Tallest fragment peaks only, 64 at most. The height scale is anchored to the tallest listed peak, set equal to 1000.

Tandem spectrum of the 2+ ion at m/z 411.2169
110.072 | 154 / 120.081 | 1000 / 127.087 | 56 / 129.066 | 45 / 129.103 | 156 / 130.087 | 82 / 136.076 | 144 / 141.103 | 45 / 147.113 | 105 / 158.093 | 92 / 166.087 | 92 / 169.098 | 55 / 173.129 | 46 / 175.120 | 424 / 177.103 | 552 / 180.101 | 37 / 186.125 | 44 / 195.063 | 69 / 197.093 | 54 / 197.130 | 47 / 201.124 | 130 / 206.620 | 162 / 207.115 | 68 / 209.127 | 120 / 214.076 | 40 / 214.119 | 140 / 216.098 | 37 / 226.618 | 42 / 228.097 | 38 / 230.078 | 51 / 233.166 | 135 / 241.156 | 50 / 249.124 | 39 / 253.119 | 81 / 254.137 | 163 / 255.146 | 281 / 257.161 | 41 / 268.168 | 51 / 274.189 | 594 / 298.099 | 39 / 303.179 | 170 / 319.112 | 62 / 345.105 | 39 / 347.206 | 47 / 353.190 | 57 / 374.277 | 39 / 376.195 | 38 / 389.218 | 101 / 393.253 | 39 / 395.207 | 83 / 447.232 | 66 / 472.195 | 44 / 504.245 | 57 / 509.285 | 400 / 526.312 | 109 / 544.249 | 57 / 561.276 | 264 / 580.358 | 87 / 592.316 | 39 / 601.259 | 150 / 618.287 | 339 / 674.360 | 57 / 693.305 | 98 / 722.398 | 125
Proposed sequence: FLNASNR
Conf.: 98%
Calculated monoisotopic mass: 820.4192 Da
Mass error: +0.1 ppm
Share of listed intensity explained: 27%
Bond coverage: 5 of 6
Protein match: Nuclear pore complex protein Nup154 (Nup154, Q9V463)
Protein positions: 579-585
Residues whose order the peaks leave open: S5-N6
Matched peaks: y1 175.120; y3 376.195; y4 447.232; y5 561.276; y6 674.360; y1-NH3 158.093; y5-NH3 544.249; a2 233.166; a3 347.206; immonium F 120.081

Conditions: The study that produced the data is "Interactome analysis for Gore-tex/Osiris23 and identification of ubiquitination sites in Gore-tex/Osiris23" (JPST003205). The sample was prepared from Drosophila melanogaster. Sample conditions: strain: Schneider 2 (S2) cells; material: cultured cells; medium: Sf-900II serum-free medium. The digest was prepared with trypsin.